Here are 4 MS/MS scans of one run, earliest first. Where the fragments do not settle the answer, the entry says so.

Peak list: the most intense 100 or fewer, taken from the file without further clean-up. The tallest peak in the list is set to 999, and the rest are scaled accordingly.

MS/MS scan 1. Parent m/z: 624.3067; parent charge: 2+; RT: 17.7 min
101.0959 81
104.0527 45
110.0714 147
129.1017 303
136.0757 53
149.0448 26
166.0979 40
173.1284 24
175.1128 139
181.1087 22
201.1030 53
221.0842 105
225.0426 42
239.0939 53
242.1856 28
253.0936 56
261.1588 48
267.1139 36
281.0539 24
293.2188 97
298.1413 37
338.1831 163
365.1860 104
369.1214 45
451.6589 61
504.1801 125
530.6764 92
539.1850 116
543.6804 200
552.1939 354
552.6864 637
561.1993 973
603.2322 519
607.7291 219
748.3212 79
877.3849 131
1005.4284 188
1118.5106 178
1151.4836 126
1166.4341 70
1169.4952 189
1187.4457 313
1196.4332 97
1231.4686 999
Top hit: KLQEWEEER picked at isotope +1 (prob. 75%)
Ions assigned:
748.3212,y5
1005.4284,y7
1118.5106,y8
242.1856,b2

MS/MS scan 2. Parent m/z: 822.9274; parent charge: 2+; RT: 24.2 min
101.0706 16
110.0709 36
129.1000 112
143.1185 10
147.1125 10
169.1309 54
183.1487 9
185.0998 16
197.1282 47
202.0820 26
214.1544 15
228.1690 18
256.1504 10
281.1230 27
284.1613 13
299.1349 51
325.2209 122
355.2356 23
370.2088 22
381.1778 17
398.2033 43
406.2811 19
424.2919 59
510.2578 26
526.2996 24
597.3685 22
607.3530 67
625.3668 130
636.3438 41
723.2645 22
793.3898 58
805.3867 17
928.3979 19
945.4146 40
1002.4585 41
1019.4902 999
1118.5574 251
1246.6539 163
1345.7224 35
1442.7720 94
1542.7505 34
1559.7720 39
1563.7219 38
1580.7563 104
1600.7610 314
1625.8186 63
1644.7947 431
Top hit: NSPVKVPETQFQNR picked at isotope +1 (prob. 90%)
Ions assigned:
793.3898,y6
1019.4902,y8
1118.5574,y9
1246.6539,y10
1345.7224,y11
1442.7720,y12
202.0820,b2
299.1349,b3
398.2033,b4
526.2996,b5
625.3668,b6
1002.4585,y8-NH3
281.1230,b3-H2O
381.1778,b4-NH3
607.3530,b6-H2O
370.2088,a4
597.3685,a6
197.1282,internal PV
228.1690,internal VK
284.1613,internal SPV
325.2209,internal PVK
424.2919,internal PVKV
101.0706,imm(Q)

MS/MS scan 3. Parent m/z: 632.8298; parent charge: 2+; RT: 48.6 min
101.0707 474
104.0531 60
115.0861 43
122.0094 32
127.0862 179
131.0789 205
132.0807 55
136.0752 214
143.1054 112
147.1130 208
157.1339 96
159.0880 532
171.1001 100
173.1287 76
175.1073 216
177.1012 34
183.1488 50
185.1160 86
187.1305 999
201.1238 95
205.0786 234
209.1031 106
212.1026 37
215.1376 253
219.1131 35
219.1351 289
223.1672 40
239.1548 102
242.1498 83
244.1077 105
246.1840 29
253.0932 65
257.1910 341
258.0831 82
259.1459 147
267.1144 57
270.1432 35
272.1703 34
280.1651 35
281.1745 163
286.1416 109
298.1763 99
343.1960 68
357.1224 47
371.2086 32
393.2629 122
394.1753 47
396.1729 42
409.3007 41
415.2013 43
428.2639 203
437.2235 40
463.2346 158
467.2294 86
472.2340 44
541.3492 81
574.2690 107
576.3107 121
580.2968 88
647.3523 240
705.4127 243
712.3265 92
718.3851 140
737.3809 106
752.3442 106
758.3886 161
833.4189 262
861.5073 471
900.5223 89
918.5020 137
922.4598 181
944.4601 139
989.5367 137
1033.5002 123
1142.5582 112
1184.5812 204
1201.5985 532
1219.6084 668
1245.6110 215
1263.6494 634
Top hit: TLQPLHDLAADA (prob. 70%)
Ions assigned:
205.0786,y2
712.3265,y7
922.4598,y9
215.1376,b2
343.1960,b3
918.5020,b8
989.5367,b9
1033.5002,y10-NH3
101.0707,imm(Q)

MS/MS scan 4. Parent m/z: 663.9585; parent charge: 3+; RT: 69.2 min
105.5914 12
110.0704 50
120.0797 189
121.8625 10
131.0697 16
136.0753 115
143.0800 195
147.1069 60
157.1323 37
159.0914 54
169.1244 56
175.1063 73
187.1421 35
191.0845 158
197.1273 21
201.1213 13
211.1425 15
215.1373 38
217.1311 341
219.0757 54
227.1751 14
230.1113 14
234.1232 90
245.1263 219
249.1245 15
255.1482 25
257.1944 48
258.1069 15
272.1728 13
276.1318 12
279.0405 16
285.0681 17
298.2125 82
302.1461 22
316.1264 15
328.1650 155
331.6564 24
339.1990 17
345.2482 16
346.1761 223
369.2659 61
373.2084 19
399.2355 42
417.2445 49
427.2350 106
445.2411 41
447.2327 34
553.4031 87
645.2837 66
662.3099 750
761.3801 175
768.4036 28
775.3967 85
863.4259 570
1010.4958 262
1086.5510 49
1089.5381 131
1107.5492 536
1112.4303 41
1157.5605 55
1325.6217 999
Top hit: NFQEC(mmts)YAGNFLAHWNK picked at isotope +2 (prob. 40%)
Ions assigned:
447.2327,y3
328.1650,y5^2+
768.4036,y6
1086.5510,y9
234.1232,a2
110.0704,imm(H)
120.0797,imm(F)
136.0753,imm(Y)
159.0914,imm(W)

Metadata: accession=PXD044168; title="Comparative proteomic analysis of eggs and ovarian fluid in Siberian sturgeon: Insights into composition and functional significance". The specimen is from Acipenser baerii. Comparative proteomic study of eggs and ovarian fluid collected from the same five hormonally stimulated Siberian sturgeon females in the spawning season. The aim was to characterise the protein composition of both materials and identify differentially abundant proteins and their functions. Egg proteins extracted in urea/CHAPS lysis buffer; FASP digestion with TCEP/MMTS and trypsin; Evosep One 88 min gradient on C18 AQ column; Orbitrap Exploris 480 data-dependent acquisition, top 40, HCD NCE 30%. The proteins had been digested by trypsin. For these measurements the instrument was Orbitrap Exploris 480.